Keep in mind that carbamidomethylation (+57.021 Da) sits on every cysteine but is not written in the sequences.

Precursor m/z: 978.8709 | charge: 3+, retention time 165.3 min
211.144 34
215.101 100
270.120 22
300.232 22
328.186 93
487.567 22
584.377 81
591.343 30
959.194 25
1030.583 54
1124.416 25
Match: DVILPVVPM(+15.99)FHVNAWGLPYSVPLVGAK, possible, 60%
Neutral mass: 2933.591 Da
Peak annotations: 584.377 -> y6, 1030.583 -> y10, 215.101 -> b2, 328.186 -> b3, 211.144 -> int(LP)

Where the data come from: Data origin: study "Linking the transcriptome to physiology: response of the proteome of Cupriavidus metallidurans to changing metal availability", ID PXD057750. The sample was obtained from Cupriavidus metallidurans CH34. Conditions of this sample: medium: Tris-buffered mineral salt medium with sodium gluconate. The digestion used trypsin. Instrument: Orbitrap Exploris 480, HCD.